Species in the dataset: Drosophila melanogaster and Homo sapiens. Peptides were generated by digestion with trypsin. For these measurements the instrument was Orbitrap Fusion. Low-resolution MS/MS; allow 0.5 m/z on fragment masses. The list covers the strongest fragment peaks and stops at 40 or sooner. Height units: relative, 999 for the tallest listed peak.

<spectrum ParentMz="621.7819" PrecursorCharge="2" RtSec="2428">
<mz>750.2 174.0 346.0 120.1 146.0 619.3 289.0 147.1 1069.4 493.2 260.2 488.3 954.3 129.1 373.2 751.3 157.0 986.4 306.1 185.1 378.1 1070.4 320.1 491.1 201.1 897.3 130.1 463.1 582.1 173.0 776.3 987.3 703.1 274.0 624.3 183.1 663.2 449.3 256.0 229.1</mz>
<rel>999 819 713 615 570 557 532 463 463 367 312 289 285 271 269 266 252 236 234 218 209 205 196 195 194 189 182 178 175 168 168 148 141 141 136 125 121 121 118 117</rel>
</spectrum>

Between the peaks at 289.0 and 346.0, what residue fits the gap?
Between the peaks lies a gap of 57.0, matching glycine (G), for which the residue mass is 57.0.

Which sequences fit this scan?
(ac)-MDGFMMDIIK
Est. probability: 99%
Alternative assignments: none close

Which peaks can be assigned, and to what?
[(120.1, "imm(F)"), (129.1, "y1-H2O"), (146.0, "a1"), (147.1, "y1"), (174.0, "b1"), (260.2, "y2"), (289.0, "b2"), (346.0, "b3"), (373.2, "y3"), (449.3, "y7++"), (488.3, "y4"), (493.2, "b4"), (619.3, "y5"), (750.2, "y6"), (751.3, "y6 iso1"), (897.3, "y7"), (954.3, "y8"), (1069.4, "y9"), (1070.4, "y9 iso1")]

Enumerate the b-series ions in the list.
b1, b2, b3 and b4.

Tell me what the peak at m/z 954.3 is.
Ion: y8. m/z: 954.3. Corresponds to the last 8 residues (GFMMDIIK), charge 1+.